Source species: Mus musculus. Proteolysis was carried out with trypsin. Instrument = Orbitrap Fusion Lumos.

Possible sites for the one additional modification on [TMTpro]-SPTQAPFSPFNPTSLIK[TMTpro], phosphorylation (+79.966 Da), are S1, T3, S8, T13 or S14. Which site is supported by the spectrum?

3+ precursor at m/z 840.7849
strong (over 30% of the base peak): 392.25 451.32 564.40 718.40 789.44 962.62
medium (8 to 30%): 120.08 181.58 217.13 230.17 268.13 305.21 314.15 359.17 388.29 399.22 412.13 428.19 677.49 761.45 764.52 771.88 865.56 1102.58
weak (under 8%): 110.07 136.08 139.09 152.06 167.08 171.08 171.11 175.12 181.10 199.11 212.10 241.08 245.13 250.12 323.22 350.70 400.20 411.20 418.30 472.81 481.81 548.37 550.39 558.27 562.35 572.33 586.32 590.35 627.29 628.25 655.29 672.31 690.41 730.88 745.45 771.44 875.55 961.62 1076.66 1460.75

A modification at S8 accounts for b3 at 590.35, b4 at 718.40 and b5 at 789.44, whereas one at T3 does not. The assignment to S8 agrees with y6++ at 481.81, y5 at 865.56 and y6 at 962.62, while the assignment to T13 does not. The site that agrees with y4 at 764.52, y5 at 865.56 and y6 at 962.62 is S8 and not S14. The modification is located at S8, i.e. [TMTpro]-SPTQAPFS[Phospho]PFNPTSLIK[TMTpro].

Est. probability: 99%
Fragment annotation:
- 789.44: b5
- 451.32: y1
- 718.40: b4
- 962.62: y6
- 564.40: y2
- 392.25: b1
- 120.08: F immonium
- 764.52: y4
- 1102.58: b8-H3PO4
- 305.21: intact tag
- 677.49: y3
- 761.45: a5
- 359.17: internal PFN
- 217.13: internal PF-CO
- 412.13: internal PFS[Phospho]
- 399.22: internal PTSL
- 865.56: y5
- 590.35: b3
- 245.13: internal PF
- 690.41: a4
- 771.44: b5-H2O
- 481.81: y6++
- 171.11: internal PT-CO
- 181.10: internal PT-H2O
- 212.10: internal NP
- 199.11: internal PT
- 1076.66: y7
- 1460.75: b11-H3PO4
- 562.35: a3
- 472.81: y6-H2O++
- 572.33: b3-H2O